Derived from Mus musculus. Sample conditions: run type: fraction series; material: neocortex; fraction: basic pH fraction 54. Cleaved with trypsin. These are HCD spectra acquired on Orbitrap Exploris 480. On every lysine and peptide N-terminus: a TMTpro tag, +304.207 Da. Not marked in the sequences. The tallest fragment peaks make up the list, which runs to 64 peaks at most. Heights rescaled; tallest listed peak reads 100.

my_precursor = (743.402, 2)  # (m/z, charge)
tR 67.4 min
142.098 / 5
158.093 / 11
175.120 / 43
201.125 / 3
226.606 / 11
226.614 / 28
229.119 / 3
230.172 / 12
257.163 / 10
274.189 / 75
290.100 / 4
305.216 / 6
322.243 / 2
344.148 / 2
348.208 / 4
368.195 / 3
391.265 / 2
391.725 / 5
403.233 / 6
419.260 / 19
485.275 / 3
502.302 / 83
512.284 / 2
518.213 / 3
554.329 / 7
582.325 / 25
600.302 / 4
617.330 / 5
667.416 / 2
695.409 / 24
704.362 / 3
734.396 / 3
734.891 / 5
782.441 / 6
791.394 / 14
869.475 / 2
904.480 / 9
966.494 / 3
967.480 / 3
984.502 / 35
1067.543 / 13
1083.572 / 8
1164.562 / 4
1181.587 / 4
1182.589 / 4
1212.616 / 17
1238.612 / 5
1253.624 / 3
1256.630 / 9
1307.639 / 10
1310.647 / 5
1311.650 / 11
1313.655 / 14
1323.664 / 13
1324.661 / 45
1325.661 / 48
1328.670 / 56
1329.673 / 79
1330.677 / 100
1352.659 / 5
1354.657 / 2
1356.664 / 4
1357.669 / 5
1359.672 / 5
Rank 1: NYLSSDVEVR (confidence 99%)
Formula: C58[13C]7H105N15[15N]2O22
Bonds covered: 9 of 9
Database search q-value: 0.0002
Organism: Mus musculus
Precursor neutral mass: 1484.789 Da
Identified fragments:
| m/z | ion |
|---|---|
| 175.120 | y_1 |
| 274.189 | y_2 |
| 403.233 | y_3 |
| 502.302 | y_4 |
| 617.330 | y_5 |
| 704.362 | y_6 |
| 791.394 | y_7 |
| 904.480 | y_8 |
| 1067.543 | y_9 |
| 419.260 | b_1 |
| 582.325 | b_2 |
| 695.409 | b_3 |
| 782.441 | b_4 |
| 869.475 | b_5 |
| 984.502 | b_6 |
| 1083.572 | b_7 |
| 1212.616 | b_8 |
| 158.093 | y_1-17 |
| 257.163 | y_2-17 |
| 485.275 | y_4-17 |
| 600.302 | y_5-17 |
| 966.494 | b_6-18 |
| 967.480 | b_6-17 |
| 391.265 | a_1 |
| 554.329 | a_2 |
| 667.416 | a_3 |
| 734.396 | p-18^2+ |
| 734.891 | p-17^2+ |
| 201.125 | LS internal |
| 229.119 | VE internal |
| 290.100 | SSD internal |
| 344.148 | DVE internal |
| 305.216 | cleaved tag |